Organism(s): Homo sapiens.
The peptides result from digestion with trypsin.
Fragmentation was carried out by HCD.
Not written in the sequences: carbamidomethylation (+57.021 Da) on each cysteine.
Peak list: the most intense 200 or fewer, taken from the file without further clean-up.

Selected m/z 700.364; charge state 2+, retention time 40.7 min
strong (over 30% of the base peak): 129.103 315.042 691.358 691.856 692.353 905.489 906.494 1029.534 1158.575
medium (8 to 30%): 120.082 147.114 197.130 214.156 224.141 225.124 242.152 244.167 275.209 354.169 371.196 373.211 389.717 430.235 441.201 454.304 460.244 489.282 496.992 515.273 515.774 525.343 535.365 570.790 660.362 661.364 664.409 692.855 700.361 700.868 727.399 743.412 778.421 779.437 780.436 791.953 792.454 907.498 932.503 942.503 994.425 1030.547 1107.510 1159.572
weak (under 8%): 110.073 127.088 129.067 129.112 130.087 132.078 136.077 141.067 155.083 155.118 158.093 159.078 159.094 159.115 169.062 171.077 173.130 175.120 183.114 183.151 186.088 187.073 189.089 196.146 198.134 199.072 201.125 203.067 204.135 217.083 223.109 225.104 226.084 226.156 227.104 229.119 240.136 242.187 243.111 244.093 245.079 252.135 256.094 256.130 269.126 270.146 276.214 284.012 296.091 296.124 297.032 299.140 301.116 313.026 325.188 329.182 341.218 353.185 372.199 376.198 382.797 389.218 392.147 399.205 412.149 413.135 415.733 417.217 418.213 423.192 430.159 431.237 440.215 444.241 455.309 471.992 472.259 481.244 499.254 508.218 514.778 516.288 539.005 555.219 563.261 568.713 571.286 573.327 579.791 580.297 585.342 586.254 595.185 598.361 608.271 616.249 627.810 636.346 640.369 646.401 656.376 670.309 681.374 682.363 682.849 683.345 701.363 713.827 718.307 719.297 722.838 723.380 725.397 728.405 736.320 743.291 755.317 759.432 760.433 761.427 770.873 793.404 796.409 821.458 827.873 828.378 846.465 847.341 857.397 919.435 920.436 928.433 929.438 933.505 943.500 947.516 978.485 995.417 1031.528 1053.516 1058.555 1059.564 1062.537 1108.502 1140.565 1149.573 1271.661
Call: QLESYDEFIKK, 0.99
Modified residues: none; Molecular formula: C64H98N14O21; Bond coverage: 9 of 10; Taxon: Homo sapiens; Precursor neutral mass: 1398.713 Da; Order not shown by the fragments: F8-I9
Peak assignments:
120.082,imm. F
129.103,y1-H2O
130.087,y1-NH3
136.077,imm. Y
147.114,y1
189.089,ES-CO internal
199.072,ES-H2O internal
214.156,a2
217.083,ES internal
224.141,b2-H2O
225.124,b2-NH3
242.152,b2
242.187,IK internal
245.079,DE internal
275.209,y2
276.214,y2 iso1
353.185,b3-H2O
354.169,b3-NH3
371.196,b3
372.199,b3 iso1
392.147,DEF internal
440.215,b4-H2O
441.201,b4-NH3
515.273,y8^2+
515.774,y8^2+ iso1
535.365,y4
570.790,y9-H2O^2+
579.791,y9^2+
580.297,y9^2+ iso1
646.401,y5-H2O
664.409,y5
691.358,parent-H2O^2+
691.856,parent-NH3^2+
692.353,parent-NH3^2+ iso1
692.855,parent-NH3^2+ iso2
700.361,parent^2+
700.868,parent^2+ iso1
701.363,parent^2+ iso2
718.307,b6-H2O
719.297,b6-NH3
736.320,b6
761.427,y6-H2O
779.437,y6
780.436,y6 iso1
942.503,y7
943.500,y7 iso1
994.425,b8-H2O
1029.534,y8
1030.547,y8 iso1
1107.510,b9-H2O
1140.565,y9-H2O
1158.575,y9
1159.572,y9 iso1
1271.661,y10